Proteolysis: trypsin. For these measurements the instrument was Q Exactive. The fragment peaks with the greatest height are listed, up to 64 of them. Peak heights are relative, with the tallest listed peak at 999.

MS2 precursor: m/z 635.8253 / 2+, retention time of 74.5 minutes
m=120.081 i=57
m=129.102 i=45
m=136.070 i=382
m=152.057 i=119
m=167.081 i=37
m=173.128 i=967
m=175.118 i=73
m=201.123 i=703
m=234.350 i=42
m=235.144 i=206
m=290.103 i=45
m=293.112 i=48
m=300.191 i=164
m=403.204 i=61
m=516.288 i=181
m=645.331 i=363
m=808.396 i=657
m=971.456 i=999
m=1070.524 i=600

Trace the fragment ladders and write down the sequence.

Precursor at m/z 635.8253 and 2+, hence neutral mass 1269.636 Da.

y series, reading in from the C-terminus, initial value water plus a proton (19.018):
y1 175.118: +156.100 = R
y3 403.204: +228.086 = maybe M + P, or N + N; order not shown
y4 516.288: +113.084 = L/I
y5 645.331: +129.043 = E
y6 808.396: +163.065 = Y
y7 971.456: +163.060 = Y
y8 1070.524: +99.068 = V
Intact peptide (MH+) less the final y ion: 200.12 = maybe L/I + S, or T + V; order not shown

b ions read from the N-terminal end; the starting point is a proton (1.007):
b2 201.123: +200.116 = maybe L/I + S, or T + V; order not shown
b3 300.191: +99.068 = V

What the steps support is [gap 200.116]VYYEL[gap 228.086]R; they leave the rest open. Leu and Ile weigh the same, so both are written L.

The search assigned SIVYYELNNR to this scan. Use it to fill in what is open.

The gap of 200.116 is SI, calculated 200.116.
The gap of 228.086 is NN, calculated 228.086.
Its calculated mass is 1269.635 Da, and the precursor gives 1269.636.

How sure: 0.99
Fragment ions: a2+ = 173.13, y1+ = 175.12, b2+ = 201.12, internal YE = 293.11, b3+ = 300.19, y3+ = 403.20, y4+ = 516.29, y5+ = 645.33, y6+ = 808.40, y7+ = 971.46, y8+ = 1070.52